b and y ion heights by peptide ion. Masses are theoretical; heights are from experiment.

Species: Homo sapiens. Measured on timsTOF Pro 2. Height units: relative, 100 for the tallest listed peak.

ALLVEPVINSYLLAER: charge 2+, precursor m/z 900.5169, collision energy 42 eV
298.213 61 b3
304.162 8 y2
375.199 23 y3
397.281 34 b4
488.283 25 y4
526.324 38 b5
601.367 11 y5
623.376 7 b6
722.445 19 b7
764.430 12 y6
835.529 2 b8
851.462 12 y7
949.572 7 b9
965.505 24 y8
1036.604 5 b10
1078.589 19 y9
1177.658 12 y10
1199.667 8 b11
1274.710 100 y11
1312.751 2 b12
1403.753 26 y12
1502.821 13 y13
1615.905 8 y14

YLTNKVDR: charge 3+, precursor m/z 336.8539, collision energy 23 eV
290.146 70 y2
389.214 56 y3
517.309 61 y4
631.352 100 y5
732.400 87 y6

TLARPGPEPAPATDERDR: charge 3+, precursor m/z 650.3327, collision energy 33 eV
288.148 85 y4++
290.146 11 y2
442.277 100 b4
480.231 89 y8++
495.772 62 b10++
564.276 66 y10++
677.323 28 y12++
690.317 13 y5
693.404 65 b7
754.360 13 y14++
822.447 11 b8
887.940 80 b17++
990.537 73 b10
1374.701 11 b14

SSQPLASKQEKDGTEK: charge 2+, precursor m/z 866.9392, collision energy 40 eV
276.155 62 y2
303.130 39 b3
377.203 74 y3
400.183 46 b4
434.225 32 y4
513.267 100 b5
549.251 81 y5
584.304 50 b6
671.336 41 b7
806.389 18 y7
927.489 68 b9
934.448 47 y8
1062.543 49 y9
1149.575 18 y10
1184.627 18 b11
1220.612 28 y11
1299.654 34 b12
1430.749 70 y13

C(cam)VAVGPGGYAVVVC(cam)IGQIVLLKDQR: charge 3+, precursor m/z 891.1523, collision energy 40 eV
260.106 100 b2
303.178 15 y2
331.143 96 b3
430.212 11 b4
487.233 16 b5
546.299 26 y4
584.286 23 b6
585.354 11 y10++
659.383 68 y5
771.445 29 y13++
1044.585 12 y19++
1093.112 35 y20++
1121.622 57 y21++
1130.566 23 b12
1169.700 48 y10
1171.157 24 y22++
1282.784 28 y11
1442.815 16 y12
1541.883 15 y13

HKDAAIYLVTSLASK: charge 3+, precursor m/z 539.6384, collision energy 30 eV
234.145 38 y2
262.135 100 b5++
305.182 42 y3
418.266 30 y4
452.225 31 b4
456.751 40 b8++
505.298 39 y5
506.285 35 b9++
523.262 90 b5
606.346 69 y6
636.346 39 b6
692.385 47 b13++
705.414 42 y7
799.410 42 b7
818.498 96 y8
912.494 28 b8
981.562 29 y9

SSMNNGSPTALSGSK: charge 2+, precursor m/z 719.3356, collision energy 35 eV
291.166 92 y3
378.198 53 y4
491.282 30 y5
562.320 100 y6
663.367 89 y7
760.420 45 y8
847.452 87 y9
904.473 96 y10
1147.505 57 b12

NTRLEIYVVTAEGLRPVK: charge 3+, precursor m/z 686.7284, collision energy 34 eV
216.098 14 b2
246.181 14 y2
335.224 28 y6++
343.234 39 y3
364.208 19 b6++
399.745 37 y7++
435.264 16 y8++
445.740 38 b7++
485.788 51 y9++
495.274 54 b8++
499.335 51 y4
535.322 38 y10++
544.809 32 b9++
584.856 25 y11++
595.332 57 b10++
612.419 17 y5
614.326 73 b5
666.388 13 y12++
669.441 100 y6
727.410 56 b6
798.483 45 y7
858.476 50 b15++
869.520 51 y8
890.473 65 b7
907.002 6 b16++
956.536 29 b17++
970.568 71 y9
972.568 31 y17++
989.541 91 b8
1069.636 19 y10
1088.610 5 b9
1168.705 11 y11
1189.658 28 b10

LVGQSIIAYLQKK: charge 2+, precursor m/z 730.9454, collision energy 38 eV
270.181 47 b3
275.208 61 y2
398.240 82 b4
403.266 75 y3
485.272 60 b5
516.350 45 y4
598.356 78 b6
679.414 24 y5
750.451 46 y6
782.477 90 b8
863.535 64 y7
945.540 24 b9
976.619 13 y8
1063.651 100 y9
1191.710 12 y10
1248.731 28 y11

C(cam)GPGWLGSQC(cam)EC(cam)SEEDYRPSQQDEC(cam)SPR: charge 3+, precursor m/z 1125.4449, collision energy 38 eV
372.134 39 b4
519.234 30 y4
558.213 86 b5
602.257 36 y10++
671.297 79 b6
680.307 67 y11++
883.874 73 y14++
1071.926 60 y17++
1086.414 36 b18++
1203.506 17 y10
1232.482 37 b11
1352.519 37 y22++
1409.061 100 y23++

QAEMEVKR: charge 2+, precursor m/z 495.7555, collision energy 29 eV
303.214 64 y2
329.146 78 b3
402.282 100 y3
531.325 40 y4
662.365 36 y5
791.408 27 y6
862.445 88 y7

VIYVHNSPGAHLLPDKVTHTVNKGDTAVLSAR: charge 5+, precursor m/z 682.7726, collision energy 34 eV
213.160 55 b2
333.188 79 y3
376.223 74 b3
446.272 52 y4
509.288 58 y10++
545.341 82 y5
566.309 25 y11++
588.301 89 b11++
612.350 28 b5
615.844 49 y12++
616.378 37 y6
644.844 60 b12++
666.367 51 y13++
701.385 11 b13++
717.425 28 y7
726.393 72 b6
734.897 13 y14++
785.421 11 y15++
813.425 40 b7
832.452 51 y8
889.474 65 y9
899.003 100 y17++
956.516 31 y18++
1005.042 62 y19++
1017.569 41 y10
1038.537 11 b10
1061.584 23 y20++
1131.612 32 y11
1230.680 22 y12
1569.834 29 y15